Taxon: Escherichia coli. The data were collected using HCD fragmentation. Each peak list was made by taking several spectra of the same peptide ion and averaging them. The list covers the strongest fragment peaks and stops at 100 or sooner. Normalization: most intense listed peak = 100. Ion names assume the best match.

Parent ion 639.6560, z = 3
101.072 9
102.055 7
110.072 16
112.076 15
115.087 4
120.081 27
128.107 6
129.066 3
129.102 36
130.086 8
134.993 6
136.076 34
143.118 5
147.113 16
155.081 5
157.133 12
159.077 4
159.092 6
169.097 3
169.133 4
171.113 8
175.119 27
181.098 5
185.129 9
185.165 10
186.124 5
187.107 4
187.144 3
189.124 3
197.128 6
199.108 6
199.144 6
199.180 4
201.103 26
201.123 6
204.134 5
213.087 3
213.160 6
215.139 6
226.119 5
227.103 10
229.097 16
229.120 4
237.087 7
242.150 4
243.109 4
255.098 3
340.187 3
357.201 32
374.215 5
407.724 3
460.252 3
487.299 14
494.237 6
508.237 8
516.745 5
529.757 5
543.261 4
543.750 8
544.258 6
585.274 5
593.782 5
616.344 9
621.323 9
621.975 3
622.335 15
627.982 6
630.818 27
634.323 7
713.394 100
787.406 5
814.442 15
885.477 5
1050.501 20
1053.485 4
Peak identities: 175.119 is y1; 374.215 is y3; 487.299 is y4; 616.344 is y5; 713.394 is y6; 357.201 is y6²⁺; 814.442 is y7; 407.724 is y7²⁺; 885.477 is y8; 255.098 is b2; 516.745 is b9²⁺; 237.087 is b2-H2O; 508.237 is b9-NH3²⁺; 543.261 is b10-H2O²⁺; 543.750 is b10-NH3²⁺; 593.782 is b11-H2O²⁺; 112.076 is a1; 227.103 is a2; 243.109 is internal AGN; 340.187 is internal PEL; 101.072 is immonium Q; 102.055 is immonium E; 120.081 is immonium F; 544.258 is b10-NH3²⁺ 13C
Sequence: [+42.0106]-PDM[+15.9949]KLFAGNATPELAQR
Reliability: confident, 98%
Mods: acetylation on the N-terminus and oxidation on M3
Elemental formula: C83H133N23O27S
Intensity explained: 44%
Protein: Ribose-phosphate pyrophosphokinase (prs, P0A717)
Species: Escherichia coli